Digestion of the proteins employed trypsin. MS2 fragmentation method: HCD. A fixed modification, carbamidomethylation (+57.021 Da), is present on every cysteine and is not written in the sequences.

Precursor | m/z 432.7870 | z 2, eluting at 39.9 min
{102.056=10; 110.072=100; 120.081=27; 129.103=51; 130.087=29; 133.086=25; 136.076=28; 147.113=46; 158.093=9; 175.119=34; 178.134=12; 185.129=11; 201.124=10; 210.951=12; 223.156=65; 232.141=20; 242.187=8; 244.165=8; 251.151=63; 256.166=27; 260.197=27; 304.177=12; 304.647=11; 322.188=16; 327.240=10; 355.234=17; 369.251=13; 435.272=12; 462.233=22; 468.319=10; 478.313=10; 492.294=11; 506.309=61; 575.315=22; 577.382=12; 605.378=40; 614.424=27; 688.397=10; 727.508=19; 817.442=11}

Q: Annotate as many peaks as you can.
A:
110.072	imm H
223.156	a2
251.151	b2
506.309	b5
129.103	y1-H2O
147.113	y1
605.378	b6
130.087	y1-NH3
260.197	y2
614.424	y6
256.166	internal ALA
727.508	y7
355.234	internal ALAV
322.188	b3
369.251	internal LALA
304.177	b3-H2O
577.382	a6
435.272	b4
185.129	internal LA
478.313	a5
242.187	y2-H2O

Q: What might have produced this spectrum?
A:
  HLALAVLK 99%

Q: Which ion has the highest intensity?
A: m/z 110.072 is identified as imm H, representing the immonium ion of histidine.

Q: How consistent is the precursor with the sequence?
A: The calculated m/z comes out at 432.7869, for an error of +0.2 ppm.